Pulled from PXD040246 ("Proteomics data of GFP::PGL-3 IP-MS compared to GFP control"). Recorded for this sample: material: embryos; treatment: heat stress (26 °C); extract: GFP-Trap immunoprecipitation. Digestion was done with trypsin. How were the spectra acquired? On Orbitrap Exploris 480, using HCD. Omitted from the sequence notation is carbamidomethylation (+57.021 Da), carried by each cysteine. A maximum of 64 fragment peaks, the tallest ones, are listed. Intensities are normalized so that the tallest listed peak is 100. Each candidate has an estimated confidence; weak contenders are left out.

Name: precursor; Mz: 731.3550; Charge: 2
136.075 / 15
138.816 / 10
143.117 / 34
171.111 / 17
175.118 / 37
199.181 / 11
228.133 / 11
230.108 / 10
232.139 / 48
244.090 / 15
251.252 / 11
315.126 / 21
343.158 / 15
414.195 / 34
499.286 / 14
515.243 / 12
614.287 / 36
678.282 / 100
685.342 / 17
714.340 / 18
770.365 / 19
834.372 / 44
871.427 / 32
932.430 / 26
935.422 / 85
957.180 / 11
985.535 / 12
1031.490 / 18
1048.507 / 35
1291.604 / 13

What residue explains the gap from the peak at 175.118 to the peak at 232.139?
It works out to 57.021, which fits glycine (G) (residue mass 57.021).

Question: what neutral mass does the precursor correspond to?
That works out to 1460.695 Da: (m/z − 1.00728) × 2.

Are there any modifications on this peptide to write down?
Yes, specifically oxidation on M11 and deamidation on N13.

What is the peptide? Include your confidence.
{"AVGDAITGVPM[Oxidation]SN[Deamidated]GR": 0.90, "AVGDAITGVP[Oxidation]MSN[Deamidated]GR": 0.10}

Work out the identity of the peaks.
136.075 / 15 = unassigned
138.816 / 10 = unassigned
143.117 / 34 = a2
171.111 / 17 = b2
175.118 / 37 = y1
199.181 / 11 = unassigned
228.133 / 11 = b3
230.108 / 10 = unassigned
232.139 / 48 = y2
244.090 / 15 = internal GDA
251.252 / 11 = unassigned
315.126 / 21 = unassigned
343.158 / 15 = b4
414.195 / 34 = b5
499.286 / 14 = unassigned
515.243 / 12 = unassigned
614.287 / 36 = y6-CH4SO
678.282 / 100 = y6
685.342 / 17 = b8
714.340 / 18 = unassigned
770.365 / 19 = unassigned
834.372 / 44 = y8
871.427 / 32 = y9-CH4SO
932.430 / 26 = unassigned
935.422 / 85 = y9
957.180 / 11 = unassigned
985.535 / 12 = unassigned
1031.490 / 18 = y10-NH3
1048.507 / 35 = y10
1291.604 / 13 = unassigned

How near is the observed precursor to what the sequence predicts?
The calculated value is m/z 731.3537, and the resulting error is +1.7 ppm.

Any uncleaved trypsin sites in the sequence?
Count: 0.